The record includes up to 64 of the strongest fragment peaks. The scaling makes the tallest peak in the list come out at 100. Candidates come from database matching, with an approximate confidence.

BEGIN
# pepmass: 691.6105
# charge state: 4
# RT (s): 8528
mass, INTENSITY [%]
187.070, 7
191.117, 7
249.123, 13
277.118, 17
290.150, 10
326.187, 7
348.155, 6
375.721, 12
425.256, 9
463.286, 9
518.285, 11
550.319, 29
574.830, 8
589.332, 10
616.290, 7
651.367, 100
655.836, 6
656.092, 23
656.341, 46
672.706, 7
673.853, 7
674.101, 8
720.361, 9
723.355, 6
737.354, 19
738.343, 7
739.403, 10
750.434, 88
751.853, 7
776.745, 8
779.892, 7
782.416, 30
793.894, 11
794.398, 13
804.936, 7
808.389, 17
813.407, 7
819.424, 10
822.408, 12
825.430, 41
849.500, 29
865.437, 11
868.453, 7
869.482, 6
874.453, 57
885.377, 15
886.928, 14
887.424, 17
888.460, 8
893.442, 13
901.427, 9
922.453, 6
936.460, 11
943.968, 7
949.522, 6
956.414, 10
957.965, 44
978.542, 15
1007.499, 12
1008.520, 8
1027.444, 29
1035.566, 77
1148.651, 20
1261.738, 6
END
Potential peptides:
1) AAFEEAEHAAKFAELLGEVVTSSTKK | 99%
Modified residues: none
Calculated monoisotopic mass: 2762.4127 Da
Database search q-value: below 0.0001
Observed mass: 2762.413 Da
Marked peaks: 651.367 = y6 | 750.434 = y7 | 1035.566 = y10 | 874.453 = y24+++ | 656.341 = y24++++ iso1 | 957.965 = b18++ | 825.430 = y23+++ | 782.416 = y22+++ | 849.500 = y8 | 1027.444 = b10 | 550.319 = y5 | 656.092 = y24++++ | 1148.651 = y11 | 277.118 = internal FE | 808.389 = b15++ | 978.542 = y9 | 885.377 = b8 | 249.123 = internal FE-CO | 893.442 = b17++ | 375.721 = y7++ | 1007.499 = b19++ | 518.285 = y10++ | 290.150 = b3 | 956.414 = b9 | 739.403 = y21+++ | 425.256 = y8++ | 463.286 = y4 | 674.101 = y25++++ iso1 | 574.830 = y11++ | 751.853 = b14++ | 672.706 = y19+++ | 673.853 = y25++++ | 326.187 = y6++ | 187.070 = internal GE | 1261.738 = y12 | 348.155 = internal AFE

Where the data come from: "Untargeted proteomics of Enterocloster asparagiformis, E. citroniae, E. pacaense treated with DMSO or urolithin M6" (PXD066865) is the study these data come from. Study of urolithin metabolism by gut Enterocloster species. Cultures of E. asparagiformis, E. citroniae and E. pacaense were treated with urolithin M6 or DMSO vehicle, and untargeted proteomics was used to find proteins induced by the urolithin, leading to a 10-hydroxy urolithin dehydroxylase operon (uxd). The sample: material: cell lysate; treatment: vehicle (DMSO); time: 4 h. Digestion: trypsin. Data were collected on Orbitrap Fusion.